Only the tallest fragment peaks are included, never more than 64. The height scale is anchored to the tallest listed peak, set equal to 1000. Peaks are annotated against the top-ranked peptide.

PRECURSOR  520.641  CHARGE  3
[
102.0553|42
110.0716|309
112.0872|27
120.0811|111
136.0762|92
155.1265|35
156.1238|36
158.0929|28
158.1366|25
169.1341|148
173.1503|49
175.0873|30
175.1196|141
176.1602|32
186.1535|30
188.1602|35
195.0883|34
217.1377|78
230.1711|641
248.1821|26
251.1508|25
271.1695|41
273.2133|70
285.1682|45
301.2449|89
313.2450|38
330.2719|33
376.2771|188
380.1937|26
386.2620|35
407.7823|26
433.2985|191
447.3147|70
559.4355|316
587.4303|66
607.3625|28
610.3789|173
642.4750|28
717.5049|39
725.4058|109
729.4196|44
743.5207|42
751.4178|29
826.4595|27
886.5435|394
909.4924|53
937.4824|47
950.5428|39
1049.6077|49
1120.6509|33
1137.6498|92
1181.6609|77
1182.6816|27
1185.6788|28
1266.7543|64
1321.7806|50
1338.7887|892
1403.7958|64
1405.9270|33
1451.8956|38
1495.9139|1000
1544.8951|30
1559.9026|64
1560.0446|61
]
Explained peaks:
230.1711 → intact tag
886.5435 → b4-64
559.4355 → a1
376.2771 → y1
610.3789 → y3
725.4058 → y4
136.0762 → immonium Y
447.3147 → y2
587.4303 → b1
909.4924 → y6-64
1049.6077 → b5-64
950.5428 → b4
1120.6509 → b6-64
826.4595 → y5
Potential peptides:
  [+229.1629]-K[+229.1629]M[+15.9949]TDYAK[+229.1629] [secure, 99%]
Modified residues: a TMT 6/10/11-plex tag on the N-terminus, a TMT 6/10/11-plex tag on K1, oxidation on M2 and a TMT 6/10/11-plex tag on K7
Chemical formula: C61[13C]12H121N12[15N]3O19S
Theoretical neutral mass: 1558.8998 Da
Explained intensity: 33%
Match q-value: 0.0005
Taxon: Homo sapiens
Precursor neutral mass: 1558.901 Da
Order not fixed by the main ion series: none

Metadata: This one is from Homo sapiens. The sample: strain: iPSC line with NKX2-1 GFP and SFTPC tdTomato reporters; material: iPSC-derived alveolar epithelial type 2 cells; genotype: doxycycline-inducible KRAS G12D in AAVS1; extract: whole proteome; tmt mix: doxycycline vs vehicle. Proteins were subjected to digestion with trypsin. The spectra were recorded on Q Exactive HF-X. These are deconvoluted peaks, so an ion of higher charge, the precursor included, can appear at its 1+ m/z.